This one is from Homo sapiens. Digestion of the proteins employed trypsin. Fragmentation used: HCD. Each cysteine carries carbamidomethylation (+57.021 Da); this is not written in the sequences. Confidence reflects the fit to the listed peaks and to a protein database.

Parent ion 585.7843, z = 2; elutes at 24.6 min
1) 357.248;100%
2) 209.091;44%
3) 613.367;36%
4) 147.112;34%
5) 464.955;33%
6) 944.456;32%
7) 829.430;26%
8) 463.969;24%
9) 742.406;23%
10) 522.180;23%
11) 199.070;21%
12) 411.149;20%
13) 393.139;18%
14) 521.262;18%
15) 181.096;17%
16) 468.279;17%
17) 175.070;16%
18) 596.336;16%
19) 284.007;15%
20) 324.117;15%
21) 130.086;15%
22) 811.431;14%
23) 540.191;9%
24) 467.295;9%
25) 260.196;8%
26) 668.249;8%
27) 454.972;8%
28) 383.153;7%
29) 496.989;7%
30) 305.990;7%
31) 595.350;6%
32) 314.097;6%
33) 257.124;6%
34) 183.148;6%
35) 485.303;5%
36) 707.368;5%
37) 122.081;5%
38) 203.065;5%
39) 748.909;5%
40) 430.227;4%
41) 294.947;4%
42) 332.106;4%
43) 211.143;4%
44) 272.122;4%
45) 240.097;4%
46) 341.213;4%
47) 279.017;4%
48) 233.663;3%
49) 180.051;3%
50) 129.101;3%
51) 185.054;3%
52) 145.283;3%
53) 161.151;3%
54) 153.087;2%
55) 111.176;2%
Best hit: EPDSEQQPLK - 0.99
Modifications: none | Molecular formula: C49H79N13O20 | Monoisotopic mass: 1169.5564 Da | Bond coverage: 9 of 9 | Source protein: MAX gene-associated protein (MGA, Q8IWI9) | Residues: 1282-1291 | Measured neutral mass: 1169.554 Da | Stretches of unproven order: none
Peak assignments: 129.101 y1-18, 130.086 y1-17, 147.112 y1, 175.070 int. DS-28, 183.148 int. PL-28, 185.054 int. DS-18, 203.065 int. DS, 209.091 b2-18, 211.143 int. PL, 257.124 int. QQ, 260.196 y2, 314.097 int. DSE-18, 324.117 b3-18, 332.106 int. DSE, 357.248 y3, 411.149 b4-18, 467.295 y4-18, 468.279 y4-17, 485.303 y4, 521.262 y9^2, 540.191 b5-18, 596.336 y5-17, 613.367 y5, 668.249 b6-18, 742.406 y6, 811.431 y7-18, 829.430 y7, 944.456 y8